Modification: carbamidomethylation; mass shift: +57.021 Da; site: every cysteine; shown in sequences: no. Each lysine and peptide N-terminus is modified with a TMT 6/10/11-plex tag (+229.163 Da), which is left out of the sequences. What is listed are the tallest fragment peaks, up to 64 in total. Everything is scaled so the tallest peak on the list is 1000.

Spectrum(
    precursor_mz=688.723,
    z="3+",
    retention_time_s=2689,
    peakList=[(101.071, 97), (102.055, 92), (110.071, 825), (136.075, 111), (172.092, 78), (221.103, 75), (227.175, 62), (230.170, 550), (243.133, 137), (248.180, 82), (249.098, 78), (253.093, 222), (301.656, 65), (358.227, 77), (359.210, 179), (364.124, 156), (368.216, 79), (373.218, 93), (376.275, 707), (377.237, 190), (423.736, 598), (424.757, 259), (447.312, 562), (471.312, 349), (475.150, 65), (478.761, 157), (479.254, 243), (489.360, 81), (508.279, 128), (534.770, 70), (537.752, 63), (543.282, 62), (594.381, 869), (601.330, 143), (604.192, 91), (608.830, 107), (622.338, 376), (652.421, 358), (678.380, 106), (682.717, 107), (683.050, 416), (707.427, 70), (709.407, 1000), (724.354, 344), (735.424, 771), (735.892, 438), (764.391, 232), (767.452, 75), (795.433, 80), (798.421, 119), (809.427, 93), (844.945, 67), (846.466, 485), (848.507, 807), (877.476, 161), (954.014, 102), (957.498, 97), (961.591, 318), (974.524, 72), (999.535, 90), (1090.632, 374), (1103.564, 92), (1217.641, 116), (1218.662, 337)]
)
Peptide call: GYATLLLEQHDFAK
Posterior probability: 99%
PTMs: only the fixed ones
Molecular formula: C90[13C]8H152N20[15N]2O26
Cleavages seen: 10 of 13
Precursor neutral mass: 2063.147 Da
Peak labels: y1 376.275 | y2 447.312 | y3 594.381 | y4 709.407 | y5 846.466 | y5++ 423.736 | y6 974.524 | y7 1103.564 | y8++ 608.830 | b4 622.338 | b5 735.424 | b6 848.507 | b7 961.591 | b8 1090.632 | b10++ 678.380 | b11++ 735.892 | b12++ 809.427 | b13++ 844.945 | y6-NH3 957.498 | y6-H2O++ 478.761 | y6-NH3++ 479.254 | y7-H2O++ 543.282 | a5 707.427 | parent-H2O+++ 682.717 | parent-NH3+++ 683.050 | internal-LL 227.175 | internal-LE 243.133 | internal-HD 253.093 | imm Q 101.071 | imm E 102.055 | imm H 110.071 | imm Y 136.075 | intact tag 230.170
Probably co-isolated: FMTDYLK, charge 2, m/z 688.39; its peaks: y2 489.360 | b2 508.279 | y3 652.421 | b4 724.354 | y4 767.452 | y6 999.535

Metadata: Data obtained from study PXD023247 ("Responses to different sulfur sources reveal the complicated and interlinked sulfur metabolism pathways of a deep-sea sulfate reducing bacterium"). Organism(s): Oceanidesulfovibrio marinus. Sample conditions: run type: fraction series; strain: CS1; material: cells. Cleavage enzyme: trypsin. MS instrument: Q Exactive Plus | fragmentation: HCD.